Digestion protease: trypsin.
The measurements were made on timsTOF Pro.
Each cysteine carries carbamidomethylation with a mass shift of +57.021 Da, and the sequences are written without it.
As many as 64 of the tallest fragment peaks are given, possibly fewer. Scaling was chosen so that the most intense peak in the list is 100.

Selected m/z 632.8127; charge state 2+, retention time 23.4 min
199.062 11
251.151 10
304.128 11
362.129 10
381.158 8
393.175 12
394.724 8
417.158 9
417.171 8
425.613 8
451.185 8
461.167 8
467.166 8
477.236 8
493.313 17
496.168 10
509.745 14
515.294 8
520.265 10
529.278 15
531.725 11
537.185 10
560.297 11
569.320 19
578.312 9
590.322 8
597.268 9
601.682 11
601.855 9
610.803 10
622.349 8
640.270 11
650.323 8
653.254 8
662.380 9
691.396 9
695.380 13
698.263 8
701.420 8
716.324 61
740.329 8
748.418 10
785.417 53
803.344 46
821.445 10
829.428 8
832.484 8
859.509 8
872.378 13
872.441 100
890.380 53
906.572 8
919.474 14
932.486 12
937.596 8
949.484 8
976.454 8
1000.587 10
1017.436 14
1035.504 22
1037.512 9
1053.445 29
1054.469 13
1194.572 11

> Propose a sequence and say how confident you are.
#1 ASAYSYEAFKK	0.99

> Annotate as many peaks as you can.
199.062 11 ?
251.151 10 ?
304.128 11 ?
362.129 10 ?
381.158 8 ?
393.175 12 b4
394.724 8 ?
417.158 9 ?
417.171 8 ?
425.613 8 ?
451.185 8 ?
461.167 8 ?
467.166 8 ?
477.236 8 ?
493.313 17 y4
496.168 10 ?
509.745 14 y8-NH3++
515.294 8 ?
520.265 10 ?
529.278 15 ?
531.725 11 ?
537.185 10 ?
560.297 11 ?
569.320 19 ?
578.312 9 ?
590.322 8 ?
597.268 9 ?
601.682 11 ?
601.855 9 ?
610.803 10 ?
622.349 8 y5
640.270 11 ?
650.323 8 ?
653.254 8 ?
662.380 9 ?
691.396 9 ?
695.380 13 ?
698.263 8 ?
701.420 8 ?
716.324 61 ?
740.329 8 ?
748.418 10 ?
785.417 53 y6
803.344 46 ?
821.445 10 ?
829.428 8 ?
832.484 8 ?
859.509 8 ?
872.378 13 ?
872.441 100 y7
890.380 53 ?
906.572 8 ?
919.474 14 ?
932.486 12 ?
937.596 8 ?
949.484 8 ?
976.454 8 ?
1000.587 10 ?
1017.436 14 ?
1035.504 22 y8
1037.512 9 ?
1053.445 29 ?
1054.469 13 ?
1194.572 11 ?

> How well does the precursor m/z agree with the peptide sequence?
The calculated m/z equals 632.8141; accordingly, the error equals -2.1 ppm.

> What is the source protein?
alpha-1,2-Mannosidase (A0A8C1SNF3, Cyprinus carpio), residues 166 to 176; it is shared, with other genes numbering 14.

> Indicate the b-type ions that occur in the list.
b4.

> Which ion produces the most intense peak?
m/z 872.441 is due to y7, that is, the last 7 residues (SYEAFKK), charge 1+.